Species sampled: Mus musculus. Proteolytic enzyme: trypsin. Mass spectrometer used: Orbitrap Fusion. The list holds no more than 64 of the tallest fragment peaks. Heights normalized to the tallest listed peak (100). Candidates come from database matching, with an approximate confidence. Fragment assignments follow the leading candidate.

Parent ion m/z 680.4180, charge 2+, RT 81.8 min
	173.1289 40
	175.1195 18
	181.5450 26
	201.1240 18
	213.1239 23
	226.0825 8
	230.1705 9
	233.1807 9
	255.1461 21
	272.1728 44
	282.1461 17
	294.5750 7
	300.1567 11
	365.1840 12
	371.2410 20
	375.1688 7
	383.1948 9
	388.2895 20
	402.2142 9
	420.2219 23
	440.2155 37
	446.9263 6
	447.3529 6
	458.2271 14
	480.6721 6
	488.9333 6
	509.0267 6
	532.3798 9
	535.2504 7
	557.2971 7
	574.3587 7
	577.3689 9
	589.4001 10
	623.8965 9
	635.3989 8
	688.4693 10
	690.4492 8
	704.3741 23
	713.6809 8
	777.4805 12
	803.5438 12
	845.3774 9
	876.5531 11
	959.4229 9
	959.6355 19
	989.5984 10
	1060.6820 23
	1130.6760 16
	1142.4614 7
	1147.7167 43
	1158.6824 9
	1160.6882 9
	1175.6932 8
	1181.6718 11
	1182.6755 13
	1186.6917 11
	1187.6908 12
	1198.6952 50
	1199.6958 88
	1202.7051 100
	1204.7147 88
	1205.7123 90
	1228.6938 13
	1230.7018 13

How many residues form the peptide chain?
10 residues in total.

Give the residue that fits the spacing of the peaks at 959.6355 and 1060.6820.
They sit 101.0465 apart, and that matches threonine (T) (residue mass 101.0477).

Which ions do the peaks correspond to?
175.1195: y1+, 272.1728: y2+, 371.2410: y3+, 803.5438: y4+, 959.6355: y6+, 1060.6820: y7+, 1147.7167: y8+, 574.3587: y8++, 623.8965: y9++, 213.1239: b2+, 300.1567: b3+, 458.2271: b5+, 557.2971: b6+, 989.5984: b7+, 255.1461: y2-NH3+, 282.1461: b3-H2O+, 383.1948: b4-H2O+, 440.2155: b5-H2O+, 589.4001: int(GVK(tmtpro)), 688.4693: int(GVK(tmtpro)V), 690.4492: int(TGVK(tmtpro))

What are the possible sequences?
(ac)-AVSTGVK(tmtpro)VPR - 99%

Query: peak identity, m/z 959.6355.
At m/z 959.6355 the ion is y6+, which denotes the last 6 residues (GVKVPR), charge 1+.

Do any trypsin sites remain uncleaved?
1 altogether: after K7.

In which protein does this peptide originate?
Ubiquitin-conjugating enzyme E2 variant 2 (Ube2v2, Q9D2M8), residues 2 to 11.